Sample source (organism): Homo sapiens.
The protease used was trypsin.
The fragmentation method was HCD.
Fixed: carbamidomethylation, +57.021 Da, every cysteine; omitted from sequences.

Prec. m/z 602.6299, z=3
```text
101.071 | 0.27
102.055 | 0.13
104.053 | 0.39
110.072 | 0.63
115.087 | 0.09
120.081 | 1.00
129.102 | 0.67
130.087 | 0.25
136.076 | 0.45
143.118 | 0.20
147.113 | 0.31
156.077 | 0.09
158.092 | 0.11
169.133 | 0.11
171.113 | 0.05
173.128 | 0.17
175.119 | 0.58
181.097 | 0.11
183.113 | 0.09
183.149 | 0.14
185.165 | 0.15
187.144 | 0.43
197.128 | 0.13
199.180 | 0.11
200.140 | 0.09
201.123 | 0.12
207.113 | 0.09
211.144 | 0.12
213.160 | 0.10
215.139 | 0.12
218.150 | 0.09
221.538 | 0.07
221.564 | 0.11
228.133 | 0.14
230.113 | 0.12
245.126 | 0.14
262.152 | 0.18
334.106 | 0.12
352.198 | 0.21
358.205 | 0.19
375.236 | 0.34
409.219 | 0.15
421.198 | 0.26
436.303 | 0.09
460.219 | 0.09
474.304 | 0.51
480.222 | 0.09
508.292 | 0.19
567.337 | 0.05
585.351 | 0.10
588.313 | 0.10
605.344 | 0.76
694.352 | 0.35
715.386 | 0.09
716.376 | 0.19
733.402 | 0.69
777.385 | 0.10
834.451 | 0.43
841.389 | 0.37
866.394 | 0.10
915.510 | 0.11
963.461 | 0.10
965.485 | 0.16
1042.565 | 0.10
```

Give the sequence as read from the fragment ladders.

A precursor at m/z 602.6299 with charge 3+ means a neutral mass of 1804.868 Da.

y ladder as read from the C-terminus, with water plus a proton (19.018) as the base:
y1 175.119: +156.101 = R
y2 262.152: +87.033 = S
y3 375.236: +113.084 = L/I
y4 474.304: +99.068 = V
y5 605.344: +131.040 = M
y6 733.402: +128.058 = Q
y7 834.451: +101.049 = T
y8 965.485: +131.034 = M
From the last y ion to the intact peptide (MH+): 840.39 = an unresolved gap

The b series is read from the N-terminus and starts from a proton (1.007):
b2 215.139: +214.132 = maybe L/I + T; order not shown
b3 352.198: +137.059 = H
b4 409.219: +57.021 = G
b5 508.292: +99.073 = V
b 694.352: +186.060 = maybe W, or A + D, or E + G; order not shown
b 841.389: +147.037 = M(+15.99)

That gives [214.132 Da]HGV[186.060 Da]M(+15.99)MTQMVLSR; these steps do not settle the rest. L is written for L/I.

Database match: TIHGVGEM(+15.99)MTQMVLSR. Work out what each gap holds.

TI weighs 214.132, for the gap of 214.132.
GE weighs 186.064, for the gap of 186.060.
Calculated mass 1804.863 Da; observed 1804.868 Da.

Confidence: very strong
Fragment annotation: 101.071 -> imm. Q, 102.055 -> imm. E, 104.053 -> imm. M, 110.072 -> imm. H, 158.092 -> y1-NH3, 173.128 -> int LS-CO, 175.119 -> y1, 183.113 -> int LS-H2O, 185.165 -> int VL-CO, 187.144 -> a2, 197.128 -> b2-H2O, 201.123 -> int LS, 213.160 -> int VL, 215.139 -> b2, 230.113 -> int TQ, 245.126 -> y2-NH3, 262.152 -> y2, 334.106 -> int GEM(+15.99), 352.198 -> b3, 358.205 -> y3-NH3, 375.236 -> y3, 409.219 -> b4, 421.198 -> b8++, 474.304 -> y4, 508.292 -> b5, 588.313 -> y5-NH3, 605.344 -> y5, 694.352 -> b7, 715.386 -> y6-H2O, 716.376 -> y6-NH3, 733.402 -> y6, 777.385 -> b8-CH4SO, 834.451 -> y7, 841.389 -> b8, 965.485 -> y8